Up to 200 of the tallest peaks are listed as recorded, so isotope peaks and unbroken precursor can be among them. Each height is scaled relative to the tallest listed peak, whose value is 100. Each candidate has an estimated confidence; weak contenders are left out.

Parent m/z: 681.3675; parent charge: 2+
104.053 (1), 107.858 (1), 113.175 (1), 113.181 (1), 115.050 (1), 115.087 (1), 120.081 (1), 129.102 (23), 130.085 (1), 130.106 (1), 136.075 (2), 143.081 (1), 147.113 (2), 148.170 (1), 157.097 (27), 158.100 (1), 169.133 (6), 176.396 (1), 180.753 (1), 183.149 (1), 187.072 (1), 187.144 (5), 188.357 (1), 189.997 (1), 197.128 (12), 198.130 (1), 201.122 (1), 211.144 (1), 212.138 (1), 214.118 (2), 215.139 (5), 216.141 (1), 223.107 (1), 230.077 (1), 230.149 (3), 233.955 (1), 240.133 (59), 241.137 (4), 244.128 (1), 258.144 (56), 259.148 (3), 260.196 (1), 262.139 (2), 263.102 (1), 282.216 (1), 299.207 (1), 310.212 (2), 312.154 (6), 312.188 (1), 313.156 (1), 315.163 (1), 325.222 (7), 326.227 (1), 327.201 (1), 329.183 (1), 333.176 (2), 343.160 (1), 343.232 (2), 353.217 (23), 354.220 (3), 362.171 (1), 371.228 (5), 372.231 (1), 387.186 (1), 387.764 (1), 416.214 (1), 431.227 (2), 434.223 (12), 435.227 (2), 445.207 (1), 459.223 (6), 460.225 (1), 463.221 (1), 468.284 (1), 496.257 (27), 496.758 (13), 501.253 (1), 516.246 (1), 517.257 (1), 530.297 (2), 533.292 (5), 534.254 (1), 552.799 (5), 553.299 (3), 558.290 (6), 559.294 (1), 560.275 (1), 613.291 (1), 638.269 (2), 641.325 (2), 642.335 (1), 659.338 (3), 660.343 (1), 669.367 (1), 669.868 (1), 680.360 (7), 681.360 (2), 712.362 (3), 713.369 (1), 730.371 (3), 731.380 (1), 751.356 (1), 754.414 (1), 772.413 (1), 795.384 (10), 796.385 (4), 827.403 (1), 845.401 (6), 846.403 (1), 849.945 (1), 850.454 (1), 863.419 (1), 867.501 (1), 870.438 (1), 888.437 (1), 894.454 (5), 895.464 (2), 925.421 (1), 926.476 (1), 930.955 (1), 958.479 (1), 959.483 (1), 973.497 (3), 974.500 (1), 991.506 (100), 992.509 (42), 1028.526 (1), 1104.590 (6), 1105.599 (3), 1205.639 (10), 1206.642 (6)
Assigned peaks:
147.113 y1+
262.139 y2+
333.176 y3+
434.223 y4+
533.292 y5+
795.384 y7+
894.454 y8+
991.506 y9+
496.257 y9++
1104.590 y10+
552.799 y10++
1205.639 y11+
157.097 b1+
258.144 b2+
371.228 b3+
468.284 b4+
130.085 y1-NH3+
244.128 y2-H2O+
315.163 y3-H2O+
416.214 y4-H2O+
973.497 y9-H2O+
240.133 b2-H2O+
353.217 b3-H2O+
129.102 a1+
230.149 a2+
343.232 a3+
169.133 int(PV-CO)
183.149 int(LP-CO)
187.072 int(AD)
187.144 int(TL-CO)
197.128 int(PV)
201.122 int(VT)
211.144 int(LP)
215.139 int(TL)
263.102 int(DF)
310.212 int(LPV)
312.154 int(PVD)
312.188 int(TLP)
362.171 int(VDF)
387.186 int(VTAD)
459.223 int(PVDF)
558.290 int(PVDFV)
659.338 int(PVDFVT)
120.081 imm. F
130.106 a1+ M+1
158.100 b1+ M+1
198.130 int(PV) M+1
216.141 int(TL) M+1
241.137 b2-H2O+ M+1
259.148 b2+ M+1
313.156 int(PVD) M+1
354.220 b3-H2O+ M+1
372.231 b3+ M+1
435.227 y4+ M+1
460.225 int(PVDF) M+1
496.758 y9++ M+1
553.299 y10++ M+1
559.294 int(PVDFV) M+1
660.343 int(PVDFVT) M+1
796.385 y7+ M+1
895.464 y8+ M+1
974.500 y9-H2O+ M+1
992.509 y9+ M+1
1105.599 y10+ M+1
1206.642 y11+ M+1
Plausible peptides:
  (+43.01)-ITLPVDFVTADK (confidence 0.99)
Chemical formula: C62H100N14O20
Theoretical neutral mass: 1360.7238 Da
Precursor error: -2.5 ppm
Explained intensity: 89%
Backbone bonds with an ion: 10 of 11
Protein: Phosphoglycerate kinase 1 (PGK1, P00558)
Protein positions: 280-291
Order taken from the database: D6-F7

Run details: The sample is from Homo sapiens. Conditions of this sample: material: cell line; strain: 59M. The digestion used trypsin. The fragmentation method was HCD.